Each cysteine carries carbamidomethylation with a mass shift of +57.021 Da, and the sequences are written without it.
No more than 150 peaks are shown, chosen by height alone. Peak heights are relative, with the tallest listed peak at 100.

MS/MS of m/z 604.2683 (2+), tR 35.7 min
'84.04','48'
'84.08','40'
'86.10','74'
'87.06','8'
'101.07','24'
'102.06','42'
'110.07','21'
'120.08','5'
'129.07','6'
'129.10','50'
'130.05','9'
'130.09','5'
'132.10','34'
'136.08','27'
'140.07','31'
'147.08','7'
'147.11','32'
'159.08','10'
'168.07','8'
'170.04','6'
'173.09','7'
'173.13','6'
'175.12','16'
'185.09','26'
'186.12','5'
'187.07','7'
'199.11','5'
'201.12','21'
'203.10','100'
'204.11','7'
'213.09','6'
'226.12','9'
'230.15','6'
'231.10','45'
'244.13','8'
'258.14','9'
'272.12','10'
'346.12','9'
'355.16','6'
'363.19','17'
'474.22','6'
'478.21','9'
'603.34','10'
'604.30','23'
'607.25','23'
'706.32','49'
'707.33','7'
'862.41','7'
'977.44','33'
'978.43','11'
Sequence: TEDGVVEDSEK
ID confidence: 0.99
Other possibilities: none in contention
Calculated mass: 1206.5252 Da | Error: -2.6 ppm | Share of listed intensity explained: 55% | Bonds covered: 7 of 10 | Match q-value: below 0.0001 | Protein: THO complex subunit 2 (thoc2, F1QXF4) | Residues: 1216-1226 | Organism: Danio rerio
Peak annotations: 84.04 -> Imm-E-H2O, 84.08 -> Imm-K-NH3, 102.06 -> Imm-E, 129.10 -> y1-H2O, 130.09 -> y1-NH3, 147.11 -> y1, 203.10 -> a2, 204.11 -> a2 M+1, 213.09 -> b2-H2O, 231.10 -> b2, 258.14 -> y2-H2O, 272.12 -> int DGV, 346.12 -> b3, 363.19 -> y3, 478.21 -> y4, 607.25 -> y5, 706.32 -> y6, 707.33 -> y6 M+1, 862.41 -> y8, 977.44 -> y9

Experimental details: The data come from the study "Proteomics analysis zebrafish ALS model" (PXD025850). Sample source (organism): Danio rerio. Proteomics of 6 day old zebrafish larvae comparing a stable C9orf72 knockdown line (C9-miR, synthetic miRNA) with wild-type siblings. The study asks how reduced C9orf72 function alters the larval proteome in an ALS/FTD model. Recorded for this sample: material: whole larvae; time: 6 days post fertilization. Digestion protease: trypsin. Run on Q Exactive.